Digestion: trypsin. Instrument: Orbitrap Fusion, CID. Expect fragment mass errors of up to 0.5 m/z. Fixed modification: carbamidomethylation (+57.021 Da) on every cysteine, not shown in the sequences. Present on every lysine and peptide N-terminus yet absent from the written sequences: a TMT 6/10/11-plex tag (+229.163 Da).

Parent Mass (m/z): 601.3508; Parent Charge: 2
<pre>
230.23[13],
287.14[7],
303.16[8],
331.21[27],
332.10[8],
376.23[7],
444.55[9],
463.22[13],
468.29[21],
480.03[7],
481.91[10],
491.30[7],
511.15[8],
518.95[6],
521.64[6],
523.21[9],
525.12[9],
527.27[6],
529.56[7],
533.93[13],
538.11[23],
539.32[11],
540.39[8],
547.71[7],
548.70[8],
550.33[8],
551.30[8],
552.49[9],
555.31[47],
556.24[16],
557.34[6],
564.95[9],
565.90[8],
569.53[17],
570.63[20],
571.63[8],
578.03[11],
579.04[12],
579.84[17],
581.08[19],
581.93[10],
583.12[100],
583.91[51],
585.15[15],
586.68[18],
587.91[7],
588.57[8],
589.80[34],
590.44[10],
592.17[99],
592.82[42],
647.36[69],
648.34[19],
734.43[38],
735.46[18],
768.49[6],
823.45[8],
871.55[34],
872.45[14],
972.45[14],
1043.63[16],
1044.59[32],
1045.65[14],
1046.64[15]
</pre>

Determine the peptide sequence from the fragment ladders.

Converting the precursor at m/z 601.3508 (2+) to neutral mass gives 1200.687 Da.

y-ion series, C-terminus onward, starting at 19.018 (water plus a proton):
y1 376.23: +357.21 = K(+229.16)
y2 463.22: +86.99 = S
y3 550.33: +87.11 = S
y4 647.36: +97.03 = P
y5 734.43: +87.07 = S
y6 871.55: +137.12 = H
Remaining mass between the last y ion and MH+: 330.14 = T with the terminal +229.16

b ladder as read from the N-terminus, with a proton (1.007) as the base:
b1 331.21: +330.20 = T with the terminal +229.16
b2 468.29: +137.08 = H
b3 555.31: +87.02 = S

The matching sequence is THSPSSK, which has a calculated mass of 1200.687 Da.

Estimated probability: 98%
Identified fragments: 303.16 is a1; 331.21 is b1; 376.23 is y1; 463.22 is y2; 468.29 is b2; 527.27 is a3; 550.33 is y3; 555.31 is b3; 556.24 is b3+i; 592.17 is prec-H2O²⁺; 647.36 is y4; 648.34 is y4+i; 734.43 is y5; 735.46 is y5+i; 871.55 is y6; 872.45 is y6+i